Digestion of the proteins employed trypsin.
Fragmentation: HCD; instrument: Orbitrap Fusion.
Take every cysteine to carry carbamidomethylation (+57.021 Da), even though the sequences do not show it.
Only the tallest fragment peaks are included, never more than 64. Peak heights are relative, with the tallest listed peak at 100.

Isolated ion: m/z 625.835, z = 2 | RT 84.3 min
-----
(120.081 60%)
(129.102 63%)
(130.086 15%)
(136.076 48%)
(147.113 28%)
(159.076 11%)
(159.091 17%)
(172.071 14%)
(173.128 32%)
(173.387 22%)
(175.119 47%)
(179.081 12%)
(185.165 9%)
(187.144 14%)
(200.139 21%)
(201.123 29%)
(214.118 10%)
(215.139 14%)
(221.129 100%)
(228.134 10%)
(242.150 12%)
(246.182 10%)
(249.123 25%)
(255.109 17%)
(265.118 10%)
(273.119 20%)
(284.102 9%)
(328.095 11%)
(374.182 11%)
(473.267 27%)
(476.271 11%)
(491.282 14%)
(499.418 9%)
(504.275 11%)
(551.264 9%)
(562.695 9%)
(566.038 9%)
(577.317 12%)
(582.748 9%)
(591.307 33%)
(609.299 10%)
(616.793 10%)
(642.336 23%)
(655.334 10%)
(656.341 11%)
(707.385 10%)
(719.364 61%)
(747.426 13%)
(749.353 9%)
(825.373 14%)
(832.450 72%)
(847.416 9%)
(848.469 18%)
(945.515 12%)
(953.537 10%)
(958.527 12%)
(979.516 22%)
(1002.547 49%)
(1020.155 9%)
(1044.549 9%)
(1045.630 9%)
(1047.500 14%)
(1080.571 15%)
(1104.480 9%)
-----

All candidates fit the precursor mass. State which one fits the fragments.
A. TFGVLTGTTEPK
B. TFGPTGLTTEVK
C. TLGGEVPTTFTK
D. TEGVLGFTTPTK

B

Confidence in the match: confident, 99%
Interpreted peaks: 147.113 [y1]; 246.182 [y2]; 476.271 [y4]; 577.317 [y5]; 747.426 [y7]; 848.469 [y8]; 945.515 [y9]; 473.267 [y9^2]; 1002.547 [y10]; 249.123 [b2]; 129.102 [y1-H2O]; 130.086 [y1-NH3]; 656.341 [b7-H2O]; 221.129 [a2]; 120.081 [imm F]